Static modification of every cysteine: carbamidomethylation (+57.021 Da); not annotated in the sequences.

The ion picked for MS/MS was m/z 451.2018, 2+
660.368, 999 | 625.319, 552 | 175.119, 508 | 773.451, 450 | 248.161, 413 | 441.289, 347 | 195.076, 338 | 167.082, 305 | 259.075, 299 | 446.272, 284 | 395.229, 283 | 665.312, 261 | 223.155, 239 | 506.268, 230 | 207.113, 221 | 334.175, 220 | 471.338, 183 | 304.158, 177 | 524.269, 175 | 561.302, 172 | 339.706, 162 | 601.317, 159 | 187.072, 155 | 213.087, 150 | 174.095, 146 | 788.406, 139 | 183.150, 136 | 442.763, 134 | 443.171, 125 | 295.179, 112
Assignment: EM[Oxidation]TEFTK (near certain, 99%)
Chemical formula: C38H60N8O15S | Precursor mass error: -0.9 ppm | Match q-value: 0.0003 | Protein: Flagellin (flaA, O67803) | Protein positions: 485-491
Peak labels: 625.319 [y5], 248.161 [y2], 259.075 [b2-H2O], 395.229 [y3], 506.268 [y4-H2O], 304.158 [y5-H2O++], 524.269 [y4], 213.087 [b2-CH4SO]

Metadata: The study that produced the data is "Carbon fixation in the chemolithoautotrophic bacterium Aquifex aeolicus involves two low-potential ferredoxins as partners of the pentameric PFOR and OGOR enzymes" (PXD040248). The material is from Aquifex aeolicus. Sample details: strain: VF5; material: cells; medium: SME mineral medium with thiosulfate under H2/CO2; time: late exponential phase; extract: total protein extract (5% SDS), S-Trap digestion. Cleavage enzyme: trypsin. For these measurements the instrument was Q Exactive and fragmentation was done by HCD.